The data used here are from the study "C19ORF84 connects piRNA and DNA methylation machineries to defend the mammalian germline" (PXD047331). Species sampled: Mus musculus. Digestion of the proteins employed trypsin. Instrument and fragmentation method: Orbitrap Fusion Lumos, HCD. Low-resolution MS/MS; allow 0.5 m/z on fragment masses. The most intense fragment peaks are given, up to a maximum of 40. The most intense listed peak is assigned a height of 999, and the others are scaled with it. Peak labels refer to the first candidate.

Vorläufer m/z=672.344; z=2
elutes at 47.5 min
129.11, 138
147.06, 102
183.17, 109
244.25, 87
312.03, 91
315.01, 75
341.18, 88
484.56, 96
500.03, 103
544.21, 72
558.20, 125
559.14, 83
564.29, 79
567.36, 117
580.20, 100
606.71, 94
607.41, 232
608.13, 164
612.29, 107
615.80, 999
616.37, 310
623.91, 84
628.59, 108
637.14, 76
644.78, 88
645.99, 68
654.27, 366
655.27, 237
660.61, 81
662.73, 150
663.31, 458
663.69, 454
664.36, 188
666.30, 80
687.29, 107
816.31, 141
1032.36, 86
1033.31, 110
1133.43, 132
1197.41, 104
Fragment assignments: 147.06 = y1, 315.01 = y3, 558.20 = y5, 687.29 = y6, 816.31 = y7, 1032.36 = y9, 1133.43 = y10, 567.36 = y10^2, 615.80 = y11^2, 312.03 = b3, 1197.41 = b11, 606.71 = y11-H2O^2, 183.17 = a2, 663.31 = precursor-H2O^2
Assignment: LPTSEEERSPAK, 99%
Mods: none; Monoisotopic mass: 1342.6729 Da; Share of listed intensity explained: 42%; Cleavages seen: 8 of 11; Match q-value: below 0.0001; Neutral mass: 1342.673 Da; Residues whose order the peaks leave open: S4-E5, R8-S9, P10-A11